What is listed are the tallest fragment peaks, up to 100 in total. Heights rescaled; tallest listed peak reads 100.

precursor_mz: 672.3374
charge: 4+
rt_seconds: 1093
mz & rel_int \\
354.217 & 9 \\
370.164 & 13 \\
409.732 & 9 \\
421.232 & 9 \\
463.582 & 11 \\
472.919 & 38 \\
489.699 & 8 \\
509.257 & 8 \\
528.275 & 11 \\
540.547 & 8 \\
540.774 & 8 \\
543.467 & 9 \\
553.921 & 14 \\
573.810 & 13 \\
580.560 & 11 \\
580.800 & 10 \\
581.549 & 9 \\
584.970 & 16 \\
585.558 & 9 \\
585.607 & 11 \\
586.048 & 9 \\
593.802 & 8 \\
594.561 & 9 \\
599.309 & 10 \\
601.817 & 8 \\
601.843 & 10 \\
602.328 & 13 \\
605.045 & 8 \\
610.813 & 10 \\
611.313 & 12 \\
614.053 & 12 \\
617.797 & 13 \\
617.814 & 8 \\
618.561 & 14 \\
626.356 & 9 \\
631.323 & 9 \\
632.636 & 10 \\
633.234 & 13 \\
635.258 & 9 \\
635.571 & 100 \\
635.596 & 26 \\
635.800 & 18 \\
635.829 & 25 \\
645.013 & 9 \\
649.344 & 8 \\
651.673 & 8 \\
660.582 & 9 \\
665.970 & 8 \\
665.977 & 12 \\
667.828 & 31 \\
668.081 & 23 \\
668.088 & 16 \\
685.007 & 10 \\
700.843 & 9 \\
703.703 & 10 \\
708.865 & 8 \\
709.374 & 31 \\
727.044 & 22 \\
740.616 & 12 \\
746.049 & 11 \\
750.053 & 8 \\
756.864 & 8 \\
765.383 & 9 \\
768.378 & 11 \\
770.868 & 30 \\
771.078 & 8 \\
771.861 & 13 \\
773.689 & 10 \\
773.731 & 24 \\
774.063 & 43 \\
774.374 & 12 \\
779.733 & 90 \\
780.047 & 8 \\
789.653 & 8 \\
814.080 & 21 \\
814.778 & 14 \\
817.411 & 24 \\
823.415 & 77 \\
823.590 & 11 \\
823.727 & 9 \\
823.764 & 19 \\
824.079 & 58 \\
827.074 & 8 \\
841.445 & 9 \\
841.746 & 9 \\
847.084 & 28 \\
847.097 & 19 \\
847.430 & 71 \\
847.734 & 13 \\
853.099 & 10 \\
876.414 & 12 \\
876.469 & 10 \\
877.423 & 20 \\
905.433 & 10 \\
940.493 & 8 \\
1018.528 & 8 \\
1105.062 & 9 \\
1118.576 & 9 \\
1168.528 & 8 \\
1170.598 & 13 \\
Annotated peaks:
y12^2	635.800
b8^2	509.257
b10^2 +GK	601.817
b12^2 +VD	708.865
b12^3	472.919
b19^3	727.044
b20^2 +G	1118.576
b20^3	746.049
b21^3 +T	779.733
b22^3 +M	823.415
b23^3 +A	847.097
b3-NH3	354.217
precursor-H2O^4	667.828
precursor-NH3^4	668.081
Possible sequences:
1. KKNNRFNDGKVDPAGRYFAGTMAE [90%]
Formula: C116H180N36O36S
Precursor error: +4.6 ppm
Cleavages seen: 8 of 23
Stretches of unproven order: K1-D8, G9-K10, V11-D12, P13-A19

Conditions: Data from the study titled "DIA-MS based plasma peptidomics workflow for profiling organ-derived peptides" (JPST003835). The sample material stems from Mus musculus. Sample details: material: liver; extract: endogenous peptide extract. Protease digestion: not performed. Spectra from timsTOF HT.